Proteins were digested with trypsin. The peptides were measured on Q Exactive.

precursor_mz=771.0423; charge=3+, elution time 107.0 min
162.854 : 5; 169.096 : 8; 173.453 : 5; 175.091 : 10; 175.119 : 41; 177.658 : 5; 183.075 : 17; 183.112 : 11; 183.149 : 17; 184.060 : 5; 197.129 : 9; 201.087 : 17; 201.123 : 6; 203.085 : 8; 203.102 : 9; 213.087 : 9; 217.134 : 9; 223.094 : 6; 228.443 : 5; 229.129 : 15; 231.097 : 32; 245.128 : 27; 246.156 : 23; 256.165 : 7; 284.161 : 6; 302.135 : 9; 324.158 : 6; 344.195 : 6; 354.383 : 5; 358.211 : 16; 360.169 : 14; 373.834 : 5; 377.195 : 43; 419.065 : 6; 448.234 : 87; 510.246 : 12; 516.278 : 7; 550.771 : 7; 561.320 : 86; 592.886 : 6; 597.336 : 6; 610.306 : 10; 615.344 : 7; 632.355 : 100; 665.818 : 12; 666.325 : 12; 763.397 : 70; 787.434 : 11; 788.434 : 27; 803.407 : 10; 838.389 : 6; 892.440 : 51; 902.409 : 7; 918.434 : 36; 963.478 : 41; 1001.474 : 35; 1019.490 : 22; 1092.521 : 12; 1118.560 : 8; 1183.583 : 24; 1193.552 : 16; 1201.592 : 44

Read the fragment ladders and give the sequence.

The precursor is at m/z 771.0423, its charge is 3+, and its neutral mass is 2310.105 Da.

y series read C-terminus first; origin at water plus a proton (19.018):
y1 175.119: +156.101 = R
y2 246.156: +71.037 = A
y3 377.195: +131.039 = M
y4 448.234: +71.039 = A
y5 561.320: +113.086 = L/I
y6 632.355: +71.035 = A
y7 763.397: +131.042 = M
y8 892.440: +129.043 = E
y9 963.478: +71.038 = A
y10 1092.521: +129.043 = E
y11 1193.552: +101.031 = T
Remainder from the last y ion to MH+: 1117.56 = a stretch that the mass alone does not identify

The b-ion series, read from the N-terminus, with a start of 1.007 (one proton):
b2 197.129: +196.122 = possibly P + V
b3 344.195: +147.066 = F
b(n) 615.344: +271.149 = a stretch that the mass alone does not identify
b(n) 803.407: +188.063 = possibly G + M, or S + T
b(n) 918.434: +115.027 = D
b(n) 1019.490: +101.056 = T
b(n) 1118.560: +99.070 = V

The steps fix [gap 196.122]F[gap 271.149][gap 188.063]DTVTEAEMALAMAR, where a mass stands for residues that they leave open. L = Leu or Ile.

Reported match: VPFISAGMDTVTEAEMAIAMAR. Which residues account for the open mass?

- VP: calculated 196.121, observed 196.122
- ISA: calculated 271.153, observed 271.149
- GM: calculated 188.062, observed 188.063
Its calculated mass is 2310.106 Da, and the precursor gives 2310.105.

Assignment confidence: 0.98
Marked peaks:
175.119 → y1
246.156 → y2
377.195 → y3
448.234 → y4
561.320 → y5
632.355 → y6
763.397 → y7
892.440 → y8
963.478 → y9
1092.521 → y10
1193.552 → y11
197.129 → b2
344.195 → b3
615.344 → b6
803.407 → b8
918.434 → b9
1019.490 → b10
1118.560 → b11
229.129 → y2-NH3
360.169 → y3-NH3
597.336 → b6-H2O
1001.474 → b10-H2O
1201.592 → b12-H2O
175.091 → int(MA-CO)
183.075 → int(EA-H2O)
183.112 → int(IS-H2O)
201.087 → int(EA)
201.123 → int(IS)
203.085 → int(MA)
203.102 → int(TE-CO)
213.087 → int(TE-H2O)
217.134 → int(PF-CO)
231.097 → int(TE)
245.128 → int(PF)
256.165 → int(AIA)
302.135 → int(TEA)
358.211 → int(PFI)
516.278 → int(PFISA)